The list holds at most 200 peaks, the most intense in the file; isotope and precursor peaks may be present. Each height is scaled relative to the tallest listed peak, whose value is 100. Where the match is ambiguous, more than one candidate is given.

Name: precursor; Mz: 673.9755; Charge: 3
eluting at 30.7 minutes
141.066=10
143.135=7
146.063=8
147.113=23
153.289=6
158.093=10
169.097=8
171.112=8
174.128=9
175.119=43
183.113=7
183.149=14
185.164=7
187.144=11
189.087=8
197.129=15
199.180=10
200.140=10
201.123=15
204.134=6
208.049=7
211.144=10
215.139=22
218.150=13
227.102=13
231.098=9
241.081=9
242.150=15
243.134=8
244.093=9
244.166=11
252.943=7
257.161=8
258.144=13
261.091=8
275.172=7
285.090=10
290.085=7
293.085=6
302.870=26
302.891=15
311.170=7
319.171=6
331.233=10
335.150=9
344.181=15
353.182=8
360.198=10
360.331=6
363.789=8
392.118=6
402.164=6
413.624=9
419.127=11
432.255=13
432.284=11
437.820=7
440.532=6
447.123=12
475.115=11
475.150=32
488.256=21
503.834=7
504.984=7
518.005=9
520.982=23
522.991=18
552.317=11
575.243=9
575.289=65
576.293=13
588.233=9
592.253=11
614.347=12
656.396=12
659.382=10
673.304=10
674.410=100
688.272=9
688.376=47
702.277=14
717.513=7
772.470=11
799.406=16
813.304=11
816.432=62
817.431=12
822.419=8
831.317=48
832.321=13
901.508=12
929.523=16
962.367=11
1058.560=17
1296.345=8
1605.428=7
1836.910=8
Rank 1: [Acetyl]-MEGDLNEMEIQLSQANR (0.60); or none of these (0.40)
Measured neutral mass: 2018.905 Da
Ions assigned: y5 at 575.289, y7 at 816.432, b7 at 831.317, y6 at 688.376, y1 at 175.119, b4 at 475.150, y4 at 488.256, y9 at 1058.560, y7-NH3 at 799.406, y8 at 929.523, b6 at 702.277, b7 13C at 832.321, y5 13C at 576.293, y7 13C at 817.431, b8 at 962.367, b7-H2O at 813.304, b2-H2O at 285.090, y3 at 360.198, y1-NH3 at 158.093, b5 at 588.233, a1 at 146.063

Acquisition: Organism of origin: Mus musculus. Recorded for this sample: genotype: wild type; treatment: IgG control pull-down. Digest: trypsin. The instrument was Q Exactive, and the fragmentation method was HCD.